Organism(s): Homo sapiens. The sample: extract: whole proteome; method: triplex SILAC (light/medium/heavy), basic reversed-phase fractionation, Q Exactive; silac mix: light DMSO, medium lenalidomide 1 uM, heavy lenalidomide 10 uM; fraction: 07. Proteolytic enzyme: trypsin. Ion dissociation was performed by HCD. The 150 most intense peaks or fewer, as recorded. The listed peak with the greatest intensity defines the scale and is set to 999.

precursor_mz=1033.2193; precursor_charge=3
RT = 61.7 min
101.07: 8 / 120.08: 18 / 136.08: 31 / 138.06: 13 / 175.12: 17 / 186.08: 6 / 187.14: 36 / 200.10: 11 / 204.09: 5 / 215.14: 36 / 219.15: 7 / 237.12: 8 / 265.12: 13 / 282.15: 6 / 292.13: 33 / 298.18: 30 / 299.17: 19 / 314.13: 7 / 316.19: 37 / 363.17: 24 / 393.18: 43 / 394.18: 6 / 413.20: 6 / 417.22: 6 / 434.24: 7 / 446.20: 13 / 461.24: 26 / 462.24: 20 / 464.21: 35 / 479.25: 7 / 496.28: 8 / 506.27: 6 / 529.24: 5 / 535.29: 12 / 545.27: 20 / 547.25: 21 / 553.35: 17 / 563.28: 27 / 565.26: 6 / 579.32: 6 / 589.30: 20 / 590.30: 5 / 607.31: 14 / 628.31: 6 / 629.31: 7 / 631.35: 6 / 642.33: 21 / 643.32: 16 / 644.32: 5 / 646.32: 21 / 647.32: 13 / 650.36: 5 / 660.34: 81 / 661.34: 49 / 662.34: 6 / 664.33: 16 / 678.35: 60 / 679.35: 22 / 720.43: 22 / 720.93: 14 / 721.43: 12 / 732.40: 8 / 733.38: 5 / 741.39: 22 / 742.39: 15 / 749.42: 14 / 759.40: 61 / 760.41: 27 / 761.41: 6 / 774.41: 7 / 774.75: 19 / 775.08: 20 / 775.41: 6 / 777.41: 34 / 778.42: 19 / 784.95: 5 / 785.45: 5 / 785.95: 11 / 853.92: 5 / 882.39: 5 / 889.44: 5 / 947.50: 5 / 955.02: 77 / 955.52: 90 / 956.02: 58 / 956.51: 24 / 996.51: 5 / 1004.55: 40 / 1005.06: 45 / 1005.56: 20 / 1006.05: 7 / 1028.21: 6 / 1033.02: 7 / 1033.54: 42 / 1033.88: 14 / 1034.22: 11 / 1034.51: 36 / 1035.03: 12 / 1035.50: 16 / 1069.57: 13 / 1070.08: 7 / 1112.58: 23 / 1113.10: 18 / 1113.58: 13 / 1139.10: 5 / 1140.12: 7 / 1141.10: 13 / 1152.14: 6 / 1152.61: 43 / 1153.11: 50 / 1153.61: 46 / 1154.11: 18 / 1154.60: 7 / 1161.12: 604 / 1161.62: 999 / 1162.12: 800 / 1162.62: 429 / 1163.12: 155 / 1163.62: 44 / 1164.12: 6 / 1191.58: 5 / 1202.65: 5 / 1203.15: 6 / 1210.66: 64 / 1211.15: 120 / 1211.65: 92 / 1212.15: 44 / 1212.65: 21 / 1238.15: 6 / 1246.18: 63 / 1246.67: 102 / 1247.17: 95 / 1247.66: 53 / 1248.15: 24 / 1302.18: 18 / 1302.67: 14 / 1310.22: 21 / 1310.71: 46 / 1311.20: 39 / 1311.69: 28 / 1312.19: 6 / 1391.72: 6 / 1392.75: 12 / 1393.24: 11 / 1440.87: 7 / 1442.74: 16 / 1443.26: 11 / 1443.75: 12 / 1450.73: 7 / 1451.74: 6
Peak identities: 175.12: y1; 553.35: y5; 720.43: y13 2+; 784.95: y14 2+; 955.02: y17 2+; 1004.55: y18 2+; 1112.58: y20 2+; 1161.12: y21 2+; 1210.66: y22 2+; 1246.18: y23 2+; 1391.72: y25 2+; 215.14: b2; 316.19: b3; 479.25: b4; 607.31: b5; 678.35: b6; 777.41: b7; 1152.61: y21-NH3 2+; 298.18: b3-H2O; 461.24: b4-H2O; 589.30: b5-H2O; 660.34: b6-H2O; 759.40: b7-H2O; 187.14: a2; 650.36: a6; 749.42: a7; 200.10: internal-QA; 237.12: internal-TY-CO; 265.12: internal-TY; 292.13: internal-YQ; 299.17: internal-QAV; 314.13: internal-PSE; 363.17: internal-YQA; 393.18: internal-TYQ; 413.20: internal-VPSE; 464.21: internal-TYQA; 101.07: imm. Q; 136.08: imm. Y; 394.18: internal-TYQ isotope; 590.30: b5-H2O isotope; 661.34: b6-H2O isotope; 662.34: b6-H2O 2nd isotope; 679.35: b6 isotope; 720.93: y13 2+ isotope; 721.43: y13 2+ 2nd isotope; 760.41: b7-H2O isotope; 761.41: b7-H2O 2nd isotope; 778.42: b7 isotope; 785.45: y14 2+ isotope; 955.52: y17 2+ isotope; 956.02: y17 2+ 2nd isotope; 1005.06: y18 2+ isotope; 1005.56: y18 2+ 2nd isotope; 1006.05: y18 2+ 3rd isotope; 1153.11: y21-NH3 2+ isotope; 1153.61: y21-NH3 2+ 2nd isotope; 1154.11: y21-NH3 2+ 3rd isotope; 1161.62: y21 2+ isotope; 1162.12: y21 2+ 2nd isotope; 1162.62: y21 2+ 3rd isotope; 1211.15: y22 2+ isotope; 1211.65: y22 2+ 2nd isotope; 1212.15: y22 2+ 3rd isotope; 1246.67: y23 2+ isotope; 1247.17: y23 2+ 2nd isotope
Best candidate: TITYQAVPSEVPNEEPKVATAYRPPALR
ID confidence: 90%
Formula: C139H221N37O43
Matched intensity: 79%
Backbone bonds with an ion: 13 of 27
Species: Homo sapiens
Neutral mass: 3096.636 Da
Order not fixed by the main ion series: T1-I2, S9-E10, P12-E14, P16-R23, P24-L27